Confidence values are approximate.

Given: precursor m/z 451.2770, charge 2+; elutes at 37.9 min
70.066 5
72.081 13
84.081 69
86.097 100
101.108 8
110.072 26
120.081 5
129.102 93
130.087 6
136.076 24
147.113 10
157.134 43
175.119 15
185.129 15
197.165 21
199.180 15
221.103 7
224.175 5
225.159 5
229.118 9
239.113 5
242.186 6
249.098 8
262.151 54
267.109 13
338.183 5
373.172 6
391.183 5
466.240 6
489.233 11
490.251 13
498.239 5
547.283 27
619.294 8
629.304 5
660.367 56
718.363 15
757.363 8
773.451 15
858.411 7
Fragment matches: 175.119 [y1 +R] | 262.151 [y2 +S] | 547.283 [y5 +GID] | 660.367 [y6 +I] | 773.451 [y7 +I] | 242.186 [b2 +KI] | 224.175 [b2-H2O] | 225.159 [b2-NH3] | 101.108 [a1] | 373.172 [GIDS internal] | 84.081 [K-NH3 immonium] | 86.097 [L/I immonium]
Putative IDs:
1. KIIGIDSR (99%)
Modified residues: none; Elemental formula: C39H72N12O12; Precursor mass error: +0.2 ppm; Share of listed intensity explained: 47%; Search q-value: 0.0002; Protein match: Porphyromonas-type peptidyl-arginine deiminase superfamily (PBR_1895, D8DUY9); Protein's organism: Segatella baroniae; Precursor neutral mass: 900.539 Da
Likely also present: AIVEVEDK/2 at m/z 451.75, with 147.113 [y1] | 185.129 [b2] | 391.183 [y3] | 490.251 [y4] | 619.294 [y5] | 718.363 [y6]

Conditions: The sample originates from Segatella baroniae B14. Sample conditions: strain: B14; material: cells; medium: M2-B. For digestion, trypsin was used. The fragmentation method was HCD, and the measurements were made on Q Exactive HF.